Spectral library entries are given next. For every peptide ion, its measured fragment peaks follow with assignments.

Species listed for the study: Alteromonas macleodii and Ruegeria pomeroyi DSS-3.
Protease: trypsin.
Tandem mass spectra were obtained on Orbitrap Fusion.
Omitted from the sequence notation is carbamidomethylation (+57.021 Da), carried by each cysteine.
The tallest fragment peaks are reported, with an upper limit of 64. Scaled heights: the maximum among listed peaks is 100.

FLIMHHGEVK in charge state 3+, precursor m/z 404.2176
[157.133:43]
[158.092:7]
[166.061:5]
[169.133:25]
[173.128:56]
[175.119:29]
[183.112:6]
[185.128:26]
[187.071:6]
[195.088:10]
[199.180:26]
[201.123:22]
[217.136:26]
[227.175:11]
[228.170:5] "y2-H2O"
[233.164:81] "a2"
[235.122:7]
[241.111:5]
[246.181:40] "y2"
[247.130:5]
[251.102:7]
[258.097:7]
[261.159:16] "b2"
[269.105:19]
[275.124:19]
[285.155:5] "y5^2"
[302.099:5]
[305.158:9]
[306.119:12] "internal HGE-H2O"
[322.187:100]
[324.129:23] "internal HGE"
[336.165:6]
[353.685:31] "y6^2"
[364.178:5]
[382.189:16] "internal IMH"
[395.202:8]
[406.165:8] "internal MHH"
[419.204:29] "y7^2"
[423.197:15] "internal HGEV"
[432.244:27] "y4"
[434.216:14]
[437.214:21]
[461.187:11] "internal HHGE"
[475.748:19] "y8^2"
[532.290:6] "y9^2"
[537.277:13]
[547.307:7]
[551.294:6] "y5-H2O"
[552.235:10]
[560.255:8]
[569.303:50] "y5"
[590.304:6]
[592.226:11]
[608.313:49]
[623.277:59]
[671.326:6]
[691.290:6]
[694.313:51]
[705.310:13]
[706.363:29] "y6"
[750.302:7]
[804.377:5]
[818.398:6]
[837.402:24] "y7"
How sure: high

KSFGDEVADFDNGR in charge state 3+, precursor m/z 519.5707
[157.133:78]
[158.092:16] "y1-NH3"
[159.076:14]
[166.061:28]
[171.113:23]
[173.128:48]
[175.119:100] "y1"
[183.113:18]
[185.129:36]
[185.164:25]
[186.087:15]
[187.071:23]
[187.144:14]
[197.128:24]
[201.123:74]
[207.112:15]
[209.139:16]
[215.138:20]
[219.149:21]
[220.108:22]
[227.102:9]
[229.118:80]
[235.108:40]
[237.134:79]
[268.164:14]
[286.177:13]
[299.061:64]
[300.153:25] "internal EVA"
[304.160:23]
[304.641:16] "y5^2"
[342.202:22]
[346.183:94] "y3"
[384.201:34]
[386.212:19]
[399.236:22]
[399.738:29]
[417.245:39]
[449.170:9]
[461.210:77] "y4"
[489.240:20]
[499.300:22]
[531.289:48]
[535.245:28] "b5"
[571.375:14]
[598.370:62]
[599.767:32]
[608.276:74] "y5"
[642.314:16]
[664.289:81] "b6"
[697.432:46]
[723.297:80] "y6"
[727.373:17]
[763.362:38] "b7"
[794.338:59] "y7"
[796.467:22]
[797.464:33]
[798.475:38]
[810.518:38]
[868.499:16]
[962.403:18]
[982.529:16]
[983.531:27]
[984.535:29]
[1084.573:19]
How sure: high

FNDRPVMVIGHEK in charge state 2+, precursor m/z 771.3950
[167.092:11] "internal GH-CO"
[175.119:20]
[195.087:9] "internal GH"
[255.145:16]
[258.144:46] "y2-H2O"
[267.110:10] "internal HE"
[272.172:11]
[324.126:13]
[413.214:17] "y3"
[458.253:13]
[470.234:37] "y4"
[533.246:17] "b4"
[583.328:20]
[619.821:52]
[698.340:48] "b12^2"
[707.345:38]
[762.389:21] "precursor-H2O^2"
[860.412:20] "b7"
[959.474:17] "b8"
[1072.556:22] "b9"
[1129.581:100] "b10"
[1266.622:15] "b11"
How sure: high